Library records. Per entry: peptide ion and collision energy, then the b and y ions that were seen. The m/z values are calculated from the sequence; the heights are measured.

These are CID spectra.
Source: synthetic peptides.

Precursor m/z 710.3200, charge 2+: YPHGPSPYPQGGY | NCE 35
296.124 30 y3
398.182 40 b3
424.183 20 y4
455.204 10 b4
498.732 20 b9 2+
521.235 819 y5
562.762 180 b10 2+
591.272 180 b11 2+
619.783 370 b12 2+
628.788 80 y12 2+
639.289 210 b6
684.299 30 y6
736.341 30 b7
781.352 140 y7
899.405 999 b8
965.436 20 y9
996.457 50 b9
1022.458 50 y10
1124.516 170 b10
1181.537 20 b11
1238.559 20 b12

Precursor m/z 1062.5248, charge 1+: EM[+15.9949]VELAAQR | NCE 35
374.215 30 y3
445.252 60 y4
558.336 999 y5
618.280 20 b5
687.378 40 y6
689.317 70 b6
760.355 110 b7
786.447 120 y7
888.413 70 b8
933.482 539 y8

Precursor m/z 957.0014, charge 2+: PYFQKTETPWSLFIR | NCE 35
288.203 30 y2
408.192 80 b3
435.271 60 y3
459.763 10 y7 2+
498.245 30 b8 2+
510.287 20 y8 2+
536.250 200 b4
548.355 70 y4
574.809 30 y9 2+
625.332 30 y10 2+
635.388 90 y5
639.811 20 b10 2+
664.345 290 b5
683.327 20 b11 2+
689.380 100 y11 2+
739.869 50 b12 2+
753.409 80 y12 2+
765.393 80 b6
813.404 310 b13 2+
821.467 519 y6
826.943 310 y13 2+
869.946 60 b14 2+
894.436 270 b7
908.475 140 y14 2+
918.520 759 y7
995.483 220 b8
1019.567 470 y8
1092.536 30 b9
1148.610 390 y9
1249.658 999 y10
1278.615 60 b10
1365.647 40 b11
1377.753 260 y11
1478.731 70 b12
1505.811 90 y12
1625.800 30 b13
1652.880 20 y13
1738.884 60 b14

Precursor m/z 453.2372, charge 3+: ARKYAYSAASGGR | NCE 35
175.119 45 y1
228.146 114 b2
232.140 23 y2
289.162 250 y3
295.674 23 b5 2+
303.154 45 y7 2+
356.240 45 b3
376.194 999 y4
377.206 522 b6 2+
384.685 68 y8 2+
420.722 227 b7 2+
447.231 454 y5
456.240 45 b8 2+
491.759 204 b9 2+
501.736 45 y10 2+
518.268 636 y6
519.304 227 b4
535.275 136 b10 2+
563.786 45 b11 2+
565.783 431 y11 2+
590.341 204 b5
592.296 45 b12 2+
605.300 522 y7
753.404 182 b6
768.363 23 y8
840.436 45 b7

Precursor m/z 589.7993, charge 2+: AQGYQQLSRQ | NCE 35
200.103 143 b2
257.124 59 b3
303.178 262 y2
380.209 24 y6 2+
390.210 714 y3
420.188 202 b4
461.741 36 y7 2+
490.251 119 y8 2+
503.294 476 y4
516.765 535 b9 2+
548.246 166 b5
554.281 166 y9 2+
631.352 345 y5
676.305 107 b6
759.411 452 y6
789.389 309 b7
876.421 155 b8
922.474 119 y7
979.496 999 y8
1032.522 606 b9

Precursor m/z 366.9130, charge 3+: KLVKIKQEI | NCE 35
132.102 132 y1
315.695 103 y5 2+
341.255 88 b3
355.768 823 b6 2+
379.742 29 y6 2+
419.797 29 b7 2+
429.276 162 y7 2+
469.350 59 b4
484.319 999 b8 2+
485.818 749 y8 2+
517.298 73 y4
582.434 15 b5
630.382 29 y5
758.477 15 y6

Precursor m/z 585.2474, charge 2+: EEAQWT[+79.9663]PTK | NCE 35
248.160 40 y2
259.092 60 b2
330.130 40 b3
345.213 250 y3
356.657 10 y5 2+
420.686 160 y6 2+
456.205 320 y7 2+
458.188 60 b4
520.726 40 y8 2+
526.227 999 y4
644.267 70 b5
712.307 859 y5
825.281 10 b6
840.365 80 y6
911.402 160 y7
1023.382 30 b8
1040.445 10 y8

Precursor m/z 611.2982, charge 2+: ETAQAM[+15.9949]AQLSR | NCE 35
175.119 60 y1
231.098 20 b2
262.151 609 y2
302.135 40 b3
375.235 809 y3
396.705 20 y7 2+
430.193 60 b4
460.735 340 y8 2+
496.253 719 y9 2+
501.230 110 b5
503.294 579 y4
546.777 160 y10 2+
574.331 849 y5
648.266 100 b6
719.303 90 b7
721.366 769 y6
792.403 999 y7
847.361 150 b8
920.462 190 y8
960.445 130 b9
991.499 120 y9
1047.478 40 b10
1092.547 10 y10

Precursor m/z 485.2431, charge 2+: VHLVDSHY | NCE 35
182.081 280 y1
225.147 70 b4 2+
237.135 639 b2
261.103 10 y4 2+
310.637 30 y5 2+
319.140 130 y2
350.219 340 b3
394.706 539 b7 2+
406.172 360 y3
435.709 589 y7 2+
449.287 70 b4
521.199 80 y4
564.314 280 b5
620.267 350 y5
651.346 30 b6
733.352 999 y6
788.405 280 b7

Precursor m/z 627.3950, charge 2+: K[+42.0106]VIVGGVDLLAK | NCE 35
270.181 519 b2
329.710 20 y6 2+
331.234 20 y3
383.265 629 b3
444.318 50 y4
482.334 340 b4
539.355 80 b5
559.345 60 y5
596.377 20 b6
658.413 30 y6
695.445 40 b7
715.435 230 y7
772.456 999 y8
810.472 30 b8
871.525 869 y9
923.556 30 b9
984.609 809 y10
1036.640 50 b10
1083.677 30 y11
1107.677 40 b11

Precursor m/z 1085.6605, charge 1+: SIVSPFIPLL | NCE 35
342.239 60 y3
455.323 70 y4
602.391 10 y5
631.345 100 b6
699.444 260 y6
744.429 999 b7
786.476 180 y7
841.482 200 b8
885.544 30 y8
954.566 669 b9

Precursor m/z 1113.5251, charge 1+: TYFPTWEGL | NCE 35
504.245 30 y4
509.239 20 b4
610.287 20 b5
702.346 999 y6
796.366 290 b6
849.414 639 y7
925.409 440 b7
982.430 80 b8

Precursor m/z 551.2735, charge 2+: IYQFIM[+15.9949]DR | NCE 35
175.119 20 y1
275.636 20 y4 2+
277.155 360 b2
290.146 100 y2
405.213 480 b3
413.200 390 y6 2+
437.181 310 y3
494.731 280 y7 2+
665.366 120 b5
697.334 889 y5
812.401 40 b6
825.392 999 y6
927.428 30 b7
988.456 60 y7